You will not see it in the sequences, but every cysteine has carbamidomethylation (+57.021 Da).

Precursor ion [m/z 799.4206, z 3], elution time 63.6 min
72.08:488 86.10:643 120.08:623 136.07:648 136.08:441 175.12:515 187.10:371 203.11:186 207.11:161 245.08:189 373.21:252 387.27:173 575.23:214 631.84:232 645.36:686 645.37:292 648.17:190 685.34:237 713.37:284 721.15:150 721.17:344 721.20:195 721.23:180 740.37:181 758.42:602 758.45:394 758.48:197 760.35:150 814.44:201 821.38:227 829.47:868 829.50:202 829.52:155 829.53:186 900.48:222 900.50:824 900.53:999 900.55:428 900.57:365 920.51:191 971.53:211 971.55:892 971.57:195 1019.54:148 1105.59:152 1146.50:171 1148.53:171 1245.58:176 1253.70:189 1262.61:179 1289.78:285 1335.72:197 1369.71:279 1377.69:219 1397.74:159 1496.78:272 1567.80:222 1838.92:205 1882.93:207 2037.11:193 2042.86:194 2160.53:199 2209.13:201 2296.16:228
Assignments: 175.12 -> y1 +R, 387.27 -> y3 +VL, 645.36 -> y5 +EE, 758.45 -> y6 +L, 829.47 -> y7 +A, 900.50 -> y8 +A, 971.55 -> y9 +A, 1377.69 -> y12 +ENY, 1105.59 -> y19^2, 1019.54 -> b9, 1262.61 -> b11 +EN, 1245.58 -> b11-NH3, 72.08 -> Imm-V, 86.10 -> Imm-L/I
ID: VSFDETKLVENYAAALEEVLR, probability 99%
Mods: none; Formula: C107H170N26O36; Measured neutral mass: 2395.240 Da

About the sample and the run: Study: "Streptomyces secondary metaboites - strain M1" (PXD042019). Biological source: Streptomyces globisporus. Protease: trypsin. Instrument of acquisition: TripleTOF 5600.